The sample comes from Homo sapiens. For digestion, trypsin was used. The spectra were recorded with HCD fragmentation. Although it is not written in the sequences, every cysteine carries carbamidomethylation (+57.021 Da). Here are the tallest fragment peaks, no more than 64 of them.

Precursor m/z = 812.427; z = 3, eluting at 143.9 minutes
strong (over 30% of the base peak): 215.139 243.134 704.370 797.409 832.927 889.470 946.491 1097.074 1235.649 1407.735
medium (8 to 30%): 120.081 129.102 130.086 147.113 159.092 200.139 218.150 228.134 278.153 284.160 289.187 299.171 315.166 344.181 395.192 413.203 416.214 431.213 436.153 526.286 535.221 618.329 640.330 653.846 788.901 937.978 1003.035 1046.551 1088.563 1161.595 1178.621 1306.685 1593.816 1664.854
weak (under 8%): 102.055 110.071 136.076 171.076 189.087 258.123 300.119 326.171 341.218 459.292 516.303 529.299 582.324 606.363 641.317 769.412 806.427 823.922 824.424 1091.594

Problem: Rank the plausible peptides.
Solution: IETSINLAWTAGSNNTRFGIAAK (confidence 0.99)

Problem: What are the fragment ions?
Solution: 147.113: y1; 218.150: y2; 289.187: y3; 459.292: y5; 606.363: y6; 1091.594: y10; 1178.621: y11; 1235.649: y12; 618.329: y12^2; 1306.685: y13; 653.846: y13^2; 1407.735: y14; 704.370: y14^2; 1593.816: y15; 797.409: y15^2; 1664.854: y16; 832.927: y16^2; 889.470: y17^2; 946.491: y18^2; 1003.035: y19^2; 1046.551: y20^2; 1097.074: y21^2; 1161.595: y22^2; 243.134: b2; 344.181: b3; 431.213: b4; 129.102: y1-H2O; 130.086: y1-NH3; 200.139: y2-H2O; 788.901: y15-NH3^2; 823.922: y16-H2O^2; 937.978: y18-NH3^2; 1088.563: y21-NH3^2; 326.171: b3-H2O; 413.203: b4-H2O; 526.286: b5-H2O; 640.330: b6-H2O; 641.317: b6-NH3; 215.139: a2; 806.427: parent-H2O^3; 171.076: int. TS-H2O; 189.087: int. TS; 228.134: int. IN; 258.123: int. AW; 299.171: int. NLA; 315.166: int. SIN; 341.218: int. INL; 416.214: int. TSIN; 102.055: E immonium; 120.081: F immonium; 159.092: W immonium; 824.424: y16-H2O^2+i

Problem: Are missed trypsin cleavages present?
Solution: The missed-cleavage count is 1, with no cut after R17.

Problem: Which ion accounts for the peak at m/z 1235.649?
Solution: The peak at m/z 1235.649 is y12: the last 12 residues (GSNNTRFGIAAK), charge 1+.

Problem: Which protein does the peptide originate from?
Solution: Non-selective voltage-gated ion channel VDAC3 (VDAC3, Q9Y277), residues 202 to 224.